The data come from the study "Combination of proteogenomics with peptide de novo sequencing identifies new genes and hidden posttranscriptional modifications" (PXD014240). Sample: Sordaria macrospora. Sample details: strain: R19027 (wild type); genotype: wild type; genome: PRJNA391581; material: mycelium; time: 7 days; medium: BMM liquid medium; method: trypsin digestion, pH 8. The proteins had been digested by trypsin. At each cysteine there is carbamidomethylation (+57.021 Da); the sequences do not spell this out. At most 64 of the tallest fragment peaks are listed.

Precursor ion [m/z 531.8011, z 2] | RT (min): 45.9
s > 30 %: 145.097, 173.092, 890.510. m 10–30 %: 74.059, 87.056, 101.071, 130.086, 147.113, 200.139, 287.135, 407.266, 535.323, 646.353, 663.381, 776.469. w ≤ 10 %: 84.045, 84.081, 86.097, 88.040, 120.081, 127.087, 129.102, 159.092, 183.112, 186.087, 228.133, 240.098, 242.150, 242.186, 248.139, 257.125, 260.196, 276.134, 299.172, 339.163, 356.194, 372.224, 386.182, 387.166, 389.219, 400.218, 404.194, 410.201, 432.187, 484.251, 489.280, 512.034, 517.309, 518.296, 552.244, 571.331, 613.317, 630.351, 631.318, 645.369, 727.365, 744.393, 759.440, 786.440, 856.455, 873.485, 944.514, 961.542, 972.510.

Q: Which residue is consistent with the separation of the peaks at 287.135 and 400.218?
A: The observed gap, 113.083, agrees with the residue mass of leucine or isoleucine (L/I), 113.084.

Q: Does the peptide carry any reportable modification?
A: No reportable modification.

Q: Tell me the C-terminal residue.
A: Residue: lysine (K).

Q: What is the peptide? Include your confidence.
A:
#1 TANLQQFLK	firm, 99%

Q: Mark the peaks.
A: 74.06: a1 | 84.05: immonium Q-NH3 | 84.08: immonium K-NH3 | 86.10: immonium L/I | 87.06: immonium N | 101.07: immonium Q | 120.08: immonium F | 129.10: y1-H2O | 130.09: y1-NH3 | 145.10: a2 | 147.11: y1 | 173.09: b2 | 186.09: int. AN | 200.14: int. NL-CO | 228.13: int. NL | 242.15: int. LQ | 242.19: y2-H2O | 248.14: int. QF-CO | 257.13: int. QQ | 260.20: y2 | 276.13: int. QF | 287.14: b3 | 299.17: int. ANL | 356.19: int. NLQ | 372.22: a4 | 389.22: int. QFL | 400.22: b4 | 404.19: int. QQF | 407.27: y3 | 484.25: int. NLQQ | 518.30: y4-NH3 | 535.32: y4 | 646.35: y5-NH3 | 663.38: y5 | 759.44: y6-NH3 | 776.47: y6 | 873.49: y7-NH3 | 890.51: y7 | 944.51: y8-NH3 | 961.54: y8

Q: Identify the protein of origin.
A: C-1-tetrahydrofolate synthase, cytoplasmic (SMACR_06300, A0A8S9A023), residues 404 to 412.

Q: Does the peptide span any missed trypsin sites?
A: Missed cleavages: none.